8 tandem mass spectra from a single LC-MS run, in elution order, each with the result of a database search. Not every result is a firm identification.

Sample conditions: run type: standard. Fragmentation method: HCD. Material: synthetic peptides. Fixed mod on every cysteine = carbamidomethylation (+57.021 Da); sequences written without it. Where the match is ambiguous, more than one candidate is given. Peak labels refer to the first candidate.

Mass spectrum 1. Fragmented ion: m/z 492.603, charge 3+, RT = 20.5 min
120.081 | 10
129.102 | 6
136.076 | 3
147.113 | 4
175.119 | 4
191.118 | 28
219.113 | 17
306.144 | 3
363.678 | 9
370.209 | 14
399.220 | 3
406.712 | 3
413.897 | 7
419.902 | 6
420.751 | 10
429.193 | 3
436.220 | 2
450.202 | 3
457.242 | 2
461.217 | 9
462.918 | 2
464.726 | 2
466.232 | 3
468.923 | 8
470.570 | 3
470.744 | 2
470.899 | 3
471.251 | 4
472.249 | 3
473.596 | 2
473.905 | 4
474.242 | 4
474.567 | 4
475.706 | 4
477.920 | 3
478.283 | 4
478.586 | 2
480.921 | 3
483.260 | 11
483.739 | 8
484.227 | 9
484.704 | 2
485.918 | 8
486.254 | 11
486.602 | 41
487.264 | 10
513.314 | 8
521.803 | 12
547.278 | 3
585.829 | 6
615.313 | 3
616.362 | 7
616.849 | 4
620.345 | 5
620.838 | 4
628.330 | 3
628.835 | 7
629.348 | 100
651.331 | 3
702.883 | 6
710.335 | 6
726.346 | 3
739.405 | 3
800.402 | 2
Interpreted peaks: y1 +R at 175.119, y8++ at 478.283, y9++ +S at 521.803, y10++ +Q at 585.829, y11++ +S at 629.348, y11+++ at 419.902, y12++ +F at 702.883, y12+++ at 468.923, b2 +AF at 219.113, b3 +S at 306.144, y11-H2O++ at 620.345, y11-NH3++ at 620.838, a2 at 191.118, parent-H2O+++ at 486.602, F immonium at 120.081
Candidate sequences:
1. AFSQSSTLTIHKR: 99%
Molecular formula: C64H106N20O20 | Calculated monoisotopic mass: 1474.7892 Da | Share of listed intensity explained: 51% | Observed mass: 1474.787 Da

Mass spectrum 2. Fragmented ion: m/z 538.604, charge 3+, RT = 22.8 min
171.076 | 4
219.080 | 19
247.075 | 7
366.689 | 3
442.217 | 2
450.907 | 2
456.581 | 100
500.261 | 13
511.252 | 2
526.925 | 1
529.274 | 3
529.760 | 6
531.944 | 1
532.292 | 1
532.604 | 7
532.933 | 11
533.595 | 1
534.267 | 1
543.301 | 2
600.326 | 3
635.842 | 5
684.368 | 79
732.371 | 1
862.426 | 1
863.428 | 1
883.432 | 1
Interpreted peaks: y8++ at 543.301, y9++ +N at 600.326, y10++ +A at 635.842, y11++ +P at 684.368, y11+++ at 456.581, y12+++ +M at 500.261, b2 +DM at 247.075, a2 at 219.080, parent-H2O+++ at 532.604, parent-NH3+++ at 532.933
Candidate sequences:
1. DMPANHQTFLRQR: 90%
Molecular formula: C68H108N24O20S | Calculated monoisotopic mass: 1612.7892 Da | Share of listed intensity explained: 88% | Observed mass: 1612.790 Da

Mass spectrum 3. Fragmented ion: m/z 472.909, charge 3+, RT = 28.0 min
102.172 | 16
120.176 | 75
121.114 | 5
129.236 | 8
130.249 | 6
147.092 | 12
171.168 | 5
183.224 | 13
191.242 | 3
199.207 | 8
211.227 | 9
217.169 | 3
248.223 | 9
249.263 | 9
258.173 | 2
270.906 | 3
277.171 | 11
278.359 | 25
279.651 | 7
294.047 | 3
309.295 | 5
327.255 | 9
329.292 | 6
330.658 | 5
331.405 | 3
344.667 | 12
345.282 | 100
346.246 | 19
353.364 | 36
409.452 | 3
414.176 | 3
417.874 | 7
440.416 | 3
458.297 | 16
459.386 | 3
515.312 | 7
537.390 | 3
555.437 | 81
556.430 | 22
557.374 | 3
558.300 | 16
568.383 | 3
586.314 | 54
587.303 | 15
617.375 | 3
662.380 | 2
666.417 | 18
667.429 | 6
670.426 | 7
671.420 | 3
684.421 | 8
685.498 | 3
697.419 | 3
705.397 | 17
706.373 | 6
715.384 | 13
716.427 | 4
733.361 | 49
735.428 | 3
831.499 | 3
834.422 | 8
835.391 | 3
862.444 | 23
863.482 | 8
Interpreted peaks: y4 at 458.297
Candidate sequences:
1. GDREGAFEPLPTK: 60%
Observed mass: 1415.705 Da

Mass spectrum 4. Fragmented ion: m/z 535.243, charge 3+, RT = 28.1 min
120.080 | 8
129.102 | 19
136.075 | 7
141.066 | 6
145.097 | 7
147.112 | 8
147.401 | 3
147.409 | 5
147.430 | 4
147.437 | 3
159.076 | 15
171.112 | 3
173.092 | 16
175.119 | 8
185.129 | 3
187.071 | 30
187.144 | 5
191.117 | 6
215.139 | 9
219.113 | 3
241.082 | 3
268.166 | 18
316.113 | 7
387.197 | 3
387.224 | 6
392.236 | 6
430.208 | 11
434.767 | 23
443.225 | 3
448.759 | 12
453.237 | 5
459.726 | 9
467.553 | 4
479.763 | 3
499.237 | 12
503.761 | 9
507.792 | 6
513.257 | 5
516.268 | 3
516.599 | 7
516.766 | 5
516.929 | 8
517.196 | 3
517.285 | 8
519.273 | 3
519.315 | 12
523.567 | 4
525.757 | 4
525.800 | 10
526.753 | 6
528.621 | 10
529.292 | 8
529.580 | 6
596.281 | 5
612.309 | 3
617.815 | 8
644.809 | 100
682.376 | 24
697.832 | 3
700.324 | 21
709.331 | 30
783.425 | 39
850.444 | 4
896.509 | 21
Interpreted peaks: y1 +K at 147.112, y7++ at 459.726, y8++ +L at 516.268, y9++ +C at 596.281, y10++ +P at 644.809, y10+++ at 430.208, y11++ +E at 709.331, b2 +GE at 187.071, b3 +E at 316.113, y1-H2O at 129.102, y4-H2O at 443.225, y11-H2O++ at 700.324, a2 at 159.076
Candidate sequences:
1. GEEPCLDRWGQEK: 99%
Molecular formula: C67H102N20O24S | Calculated monoisotopic mass: 1602.7097 Da | Share of listed intensity explained: 39% | Observed mass: 1602.707 Da

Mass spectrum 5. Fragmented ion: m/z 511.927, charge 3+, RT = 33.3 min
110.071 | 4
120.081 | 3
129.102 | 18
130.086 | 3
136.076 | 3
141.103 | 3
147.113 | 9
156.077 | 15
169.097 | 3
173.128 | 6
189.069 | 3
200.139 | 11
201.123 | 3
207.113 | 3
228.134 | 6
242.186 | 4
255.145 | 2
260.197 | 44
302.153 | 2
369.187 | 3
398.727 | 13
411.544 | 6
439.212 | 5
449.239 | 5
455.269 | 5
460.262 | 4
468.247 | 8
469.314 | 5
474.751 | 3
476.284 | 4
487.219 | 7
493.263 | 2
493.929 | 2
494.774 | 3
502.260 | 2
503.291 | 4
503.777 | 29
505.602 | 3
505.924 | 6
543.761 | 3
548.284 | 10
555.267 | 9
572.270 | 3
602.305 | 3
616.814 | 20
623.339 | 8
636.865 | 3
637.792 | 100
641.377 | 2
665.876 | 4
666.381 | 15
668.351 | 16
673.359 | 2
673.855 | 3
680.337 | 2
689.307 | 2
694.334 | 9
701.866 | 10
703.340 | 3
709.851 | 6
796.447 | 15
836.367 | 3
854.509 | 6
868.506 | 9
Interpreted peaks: y1 +K at 147.113, y2 +L at 260.197, y8++ at 474.751, y9++ +F at 548.284, y10++ +H at 616.814, y10+++ at 411.544, y11++ +I at 673.359, y11+++ at 449.239, y12++ +G at 701.866, y12+++ at 468.247, b2 +MG at 189.069, b3 +I at 302.153, b4 +H at 439.212, b11++ at 637.792, b12++ +L at 694.334, y1-H2O at 129.102, y1-NH3 at 130.086, y2-H2O at 242.186, parent-H2O+++ at 505.924, H immonium at 110.071, F immonium at 120.081, y11++ isotope at 673.855
Candidate sequences:
1. MGIHFSCIRGDLK: 99%
Molecular formula: C66H108N20O18S2 | Calculated monoisotopic mass: 1532.7592 Da | Share of listed intensity explained: 52% | Observed mass: 1532.759 Da

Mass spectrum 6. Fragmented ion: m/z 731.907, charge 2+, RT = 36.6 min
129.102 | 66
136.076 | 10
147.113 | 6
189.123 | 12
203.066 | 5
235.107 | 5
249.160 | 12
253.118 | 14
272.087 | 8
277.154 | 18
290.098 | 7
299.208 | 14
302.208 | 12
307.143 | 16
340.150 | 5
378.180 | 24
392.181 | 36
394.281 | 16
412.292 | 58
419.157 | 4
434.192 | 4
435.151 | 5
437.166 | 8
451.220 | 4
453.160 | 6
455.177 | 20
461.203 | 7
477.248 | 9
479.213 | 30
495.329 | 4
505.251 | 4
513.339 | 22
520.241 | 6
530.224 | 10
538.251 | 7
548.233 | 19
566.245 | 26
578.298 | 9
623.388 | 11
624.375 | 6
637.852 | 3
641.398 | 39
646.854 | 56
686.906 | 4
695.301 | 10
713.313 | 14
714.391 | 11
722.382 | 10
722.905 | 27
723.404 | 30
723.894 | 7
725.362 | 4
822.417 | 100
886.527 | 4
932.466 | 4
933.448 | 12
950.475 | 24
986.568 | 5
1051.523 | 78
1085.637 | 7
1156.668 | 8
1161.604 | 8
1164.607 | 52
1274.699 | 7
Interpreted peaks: y1 +K at 147.113, y2 +C at 307.143, y3 +A at 378.180, y4 +V at 477.248, y5 +T at 578.298, y6 +F at 725.362, y7 +P at 822.417, y8 +Q at 950.475, y9 +T at 1051.523, y10 +L at 1164.607, y11++ +K at 646.854, b3 +GLK at 299.208, b4 +L at 412.292, b5 +T at 513.339, b6 +Q at 641.398, b9 +PFT at 986.568, b10 +V at 1085.637, b11 +A at 1156.668, y1-H2O at 129.102, y8-H2O at 932.466, y8-NH3 at 933.448, y11-H2O at 1274.699, y11-H2O++ at 637.852, b4-H2O at 394.281, b5-H2O at 495.329, b6-H2O at 623.388, b6-NH3 at 624.375, parent-H2O++ at 722.905, parent-H2O++ isotope at 723.404
Candidate sequences:
1. GLKLTQPFTVACK: 99%
Molecular formula: C66H111N17O18S | Calculated monoisotopic mass: 1461.8014 Da | Share of listed intensity explained: 66% | Observed mass: 1461.799 Da

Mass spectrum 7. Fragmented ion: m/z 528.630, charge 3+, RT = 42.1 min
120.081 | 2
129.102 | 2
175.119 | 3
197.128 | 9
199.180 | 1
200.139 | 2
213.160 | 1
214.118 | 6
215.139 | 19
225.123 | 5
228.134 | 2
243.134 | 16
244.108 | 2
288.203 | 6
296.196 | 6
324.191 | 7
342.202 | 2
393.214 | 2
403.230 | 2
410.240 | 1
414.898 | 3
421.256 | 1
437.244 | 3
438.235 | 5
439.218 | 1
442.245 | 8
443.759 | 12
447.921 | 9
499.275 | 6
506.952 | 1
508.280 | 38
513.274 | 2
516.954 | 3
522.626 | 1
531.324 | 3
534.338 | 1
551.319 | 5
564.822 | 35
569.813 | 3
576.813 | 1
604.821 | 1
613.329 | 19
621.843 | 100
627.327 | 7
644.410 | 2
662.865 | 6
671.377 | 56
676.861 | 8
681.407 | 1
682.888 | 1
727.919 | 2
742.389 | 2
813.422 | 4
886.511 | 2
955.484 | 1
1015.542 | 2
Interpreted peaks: y1 +R at 175.119, y2 +L at 288.203, y3 +D at 403.230, y4 +K at 531.324, y5 +I at 644.410, y7 +NQ at 886.511, y7++ at 443.759, y8++ +E at 508.280, y9++ +L at 564.822, y10++ +N at 621.843, y10+++ at 414.898, y11++ +V at 671.377, y11+++ at 447.921, y12++ +L at 727.919, b2 +EL at 243.134, b3 +V at 342.202, y8-H2O++ at 499.275, y10-NH3++ at 613.329, y11-NH3++ at 662.865, b2-H2O at 225.123, b3-H2O at 324.191, b4-H2O at 438.235, b4-NH3 at 439.218, b5-H2O at 551.319, a2 at 215.139, parent-H2O+++ at 522.626, int(NL-CO) at 200.139, int(LV) at 213.160, int(VN) at 214.118, int(NL) at 228.134
Candidate sequences:
1. ELVNLENQIKDLR: 99%
Molecular formula: C68H118N20O23 | Calculated monoisotopic mass: 1582.8679 Da | Share of listed intensity explained: 83% | Observed mass: 1582.868 Da

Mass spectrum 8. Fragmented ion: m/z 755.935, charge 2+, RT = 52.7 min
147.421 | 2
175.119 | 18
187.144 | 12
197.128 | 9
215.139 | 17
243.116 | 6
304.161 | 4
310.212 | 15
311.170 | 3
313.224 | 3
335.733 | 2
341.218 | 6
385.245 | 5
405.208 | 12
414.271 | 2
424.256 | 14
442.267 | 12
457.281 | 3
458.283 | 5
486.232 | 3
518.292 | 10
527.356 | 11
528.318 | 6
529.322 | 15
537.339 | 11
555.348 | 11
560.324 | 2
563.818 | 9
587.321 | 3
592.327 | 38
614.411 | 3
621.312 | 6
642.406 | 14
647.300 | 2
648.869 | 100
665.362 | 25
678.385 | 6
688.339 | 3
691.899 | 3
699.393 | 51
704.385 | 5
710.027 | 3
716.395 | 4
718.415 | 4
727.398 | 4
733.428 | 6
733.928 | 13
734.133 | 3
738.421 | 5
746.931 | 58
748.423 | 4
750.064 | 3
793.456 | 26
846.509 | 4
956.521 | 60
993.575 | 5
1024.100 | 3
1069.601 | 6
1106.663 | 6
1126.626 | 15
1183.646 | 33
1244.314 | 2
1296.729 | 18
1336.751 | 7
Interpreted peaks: y1 +R at 175.119, y2 +E at 304.161, y3 +T at 405.208, y4 +I at 518.292, y5 +F at 665.362, y6 +K at 793.456, y7 +Y at 956.521, y8 +I at 1069.601, y9 +G at 1126.626, y9++ at 563.818, y10 +G at 1183.646, y10++ at 592.327, y11 +L at 1296.729, y11++ at 648.869, y12++ +T at 699.393, b2 +LT at 215.139, b4 +LG at 385.245, b5 +G at 442.267, b6 +I at 555.348, b7 +Y at 718.415, b8 +K at 846.509, b9 +F at 993.575, b10 +I at 1106.663, b12 +TE at 1336.751, b2-H2O at 197.128, b3-H2O at 310.212, b5-H2O at 424.256, b6-H2O at 537.339, a2 at 187.144, a5 at 414.271, a6 at 527.356, parent-H2O++ at 746.931, int(LGGI) at 341.218
Candidate sequences:
1. LTLGGIYKFITER: 99%
Molecular formula: C71H115N17O19 | Calculated monoisotopic mass: 1509.8555 Da | Share of listed intensity explained: 81% | Observed mass: 1509.855 Da